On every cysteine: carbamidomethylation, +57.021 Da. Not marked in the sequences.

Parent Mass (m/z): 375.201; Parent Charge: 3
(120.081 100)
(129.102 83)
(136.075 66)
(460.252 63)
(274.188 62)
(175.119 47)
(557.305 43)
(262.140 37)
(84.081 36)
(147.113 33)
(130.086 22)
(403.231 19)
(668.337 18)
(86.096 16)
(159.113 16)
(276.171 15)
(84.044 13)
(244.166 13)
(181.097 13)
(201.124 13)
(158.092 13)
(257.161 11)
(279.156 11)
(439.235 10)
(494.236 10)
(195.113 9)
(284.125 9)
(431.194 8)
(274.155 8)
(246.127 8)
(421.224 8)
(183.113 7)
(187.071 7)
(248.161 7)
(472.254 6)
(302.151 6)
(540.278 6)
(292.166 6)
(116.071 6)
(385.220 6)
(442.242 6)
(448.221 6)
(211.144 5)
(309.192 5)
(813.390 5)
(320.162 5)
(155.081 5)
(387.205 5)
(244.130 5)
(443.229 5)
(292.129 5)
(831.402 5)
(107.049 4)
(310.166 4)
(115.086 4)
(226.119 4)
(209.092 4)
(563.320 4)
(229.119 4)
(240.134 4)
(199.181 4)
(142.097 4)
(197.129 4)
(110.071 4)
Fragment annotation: 120.081 F immonium; 136.075 Y immonium; 460.252 y4; 274.188 y2; 175.119 y1; 557.305 y5; 84.081 K-NH3 immonium; 403.231 y3; 668.337 y6-NH3; 276.171 b2; 84.044 E-H2O immonium; 201.124 int(EV-CO); 158.092 y1-NH3; 257.161 y2-NH3; 279.156 y5++; 439.235 b3; 284.125 int(PGE); 421.224 b3-H2O; 187.071 int(GE); 540.278 y5-NH3; 292.166 int(KY); 385.220 y3-H2O; 442.242 y4-H2O; 155.081 int(PG); 443.229 y4-NH3; 292.129 int(YQ); 831.402 y7-NH3; 226.119 int(QP); 229.119 int(EV)
Candidate: FKYQPGEVR (confident, 99%)
Modifications: none | Matched intensity: 61% | Neutral mass: 1122.581 Da

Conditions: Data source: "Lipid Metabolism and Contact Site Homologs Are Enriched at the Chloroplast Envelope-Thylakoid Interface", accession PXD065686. Sample source (organism): Lathyrus oleraceus. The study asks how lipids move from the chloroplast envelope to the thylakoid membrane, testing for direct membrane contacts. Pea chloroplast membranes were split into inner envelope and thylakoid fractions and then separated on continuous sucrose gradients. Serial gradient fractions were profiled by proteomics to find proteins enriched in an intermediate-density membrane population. Conditions of this sample: material: chloroplast membrane fraction; extract: sucrose gradient membrane fraction, in-gel tryptic digest. Peptides were produced with trypsin as the protease. Instrument used: Orbitrap Eclipse.